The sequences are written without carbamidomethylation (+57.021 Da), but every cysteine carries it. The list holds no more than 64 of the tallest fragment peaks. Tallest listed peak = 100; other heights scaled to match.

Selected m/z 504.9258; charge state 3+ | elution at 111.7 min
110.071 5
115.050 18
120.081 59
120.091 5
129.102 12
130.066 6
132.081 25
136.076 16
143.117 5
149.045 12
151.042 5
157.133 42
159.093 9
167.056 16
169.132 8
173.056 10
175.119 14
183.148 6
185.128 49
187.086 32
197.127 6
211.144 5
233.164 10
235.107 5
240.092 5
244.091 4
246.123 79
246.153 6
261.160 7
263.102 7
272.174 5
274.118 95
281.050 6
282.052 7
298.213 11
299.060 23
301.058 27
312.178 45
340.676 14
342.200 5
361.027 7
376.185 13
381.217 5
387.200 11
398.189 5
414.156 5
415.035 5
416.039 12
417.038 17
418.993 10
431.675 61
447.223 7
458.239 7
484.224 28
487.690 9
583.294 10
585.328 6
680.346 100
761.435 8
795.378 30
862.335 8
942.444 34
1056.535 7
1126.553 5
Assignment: SWIALFDPVGDHR
Conf.: 99%
PTMs: none; Formula: C70H101N19O19; Order not fixed by the main ion series: S1-W2, G10-D11
Identified fragments:
ion	m/z
y6	680.346
b2	274.118
a2	246.123
F immonium	120.081
internal IA	185.128
y2	312.178
internal IA-CO	157.133
y8	942.444
y7	795.378
y4	484.224
y6^2	340.676
y1	175.119
internal LFD	376.185
b3	387.200
internal IAL	298.213
internal GD	173.056
internal LF-CO	233.164
y5	583.294
W immonium	159.093
internal PV-CO	169.132
internal LF	261.160
internal ALFD	447.223
b4	458.239
internal FD	263.102
internal PV	197.127
internal FD-CO	235.107
y7^2	398.189
y10	1126.553
H immonium	110.071

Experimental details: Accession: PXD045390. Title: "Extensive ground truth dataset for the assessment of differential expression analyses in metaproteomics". FASP (pure cultures, matrix 1) or S-Trap (matrices 2, 3) lysis and tryptic digestion, C18 desalting; peptides mixed at defined ratios; 1 µg on 75 cm C18 nanoLC, 140 min gradient, Orbitrap Exploris 480 DDA top15. Digested with trypsin. Setup: Orbitrap Exploris 480, HCD.